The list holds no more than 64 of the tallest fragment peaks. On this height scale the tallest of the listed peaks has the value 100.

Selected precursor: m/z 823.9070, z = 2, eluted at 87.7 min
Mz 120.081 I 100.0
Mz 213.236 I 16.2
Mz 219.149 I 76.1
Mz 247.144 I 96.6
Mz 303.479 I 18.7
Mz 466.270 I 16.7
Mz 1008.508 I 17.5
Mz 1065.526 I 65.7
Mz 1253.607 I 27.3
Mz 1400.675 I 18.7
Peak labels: y4 466.270 | y10 1008.508 | y11 +G 1065.526 | y13 +ST 1253.607 | y14 +F 1400.675 | b2 +VF 247.144 | a2 219.149 | imm F 120.081
Top hit: VFFSTGGGEAVETAFK (strong)
Modifications: none
Formula: C76H111N17O24
Calculated monoisotopic mass: 1645.7988 Da
Share of listed intensity explained: 92%
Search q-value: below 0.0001
Stretches of unproven order: V1-F2, S4-T5, G7-E12, T13-K16

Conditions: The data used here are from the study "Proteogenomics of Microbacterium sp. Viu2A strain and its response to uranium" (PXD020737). The sample is from Microbacterium sp. Conditions of this sample: strain: Viu2A. The sample was digested using trypsin. The instrument in this experiment was Q Exactive HF.